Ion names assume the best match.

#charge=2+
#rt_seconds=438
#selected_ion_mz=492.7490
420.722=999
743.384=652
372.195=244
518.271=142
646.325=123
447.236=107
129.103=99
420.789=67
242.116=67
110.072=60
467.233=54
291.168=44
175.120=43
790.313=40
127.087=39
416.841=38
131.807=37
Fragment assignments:
175.120  y1
447.236  y5
518.271  y6
646.325  y7
743.384  y8
372.195  y8^2
420.722  y9^2
242.116  b3
467.233  b5
Top candidate: SGPPQAGAGSR, 0.99
Formula: C39H65N15O15
Monoisotopic mass: 983.4785 Da
Explained intensity: 85%
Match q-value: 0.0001
Source protein: Ribosomal methyltransferase (C3Y92_08205, A0A4P6HJ50)
Position in protein: 421-431
Stretches of unproven order: S1-G2, G7-S10

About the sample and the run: Experimental condition: material: cells; genotype: wild type; treatment: electron donor: methanol; dose: 20 mM; medium: sulfate basal medium with cobalt and vitamin B12; time: mid-exponential phase. The sample was digested using trypsin. The fragmentation method was HCD, and the measurements were made on Orbitrap Exploris 480.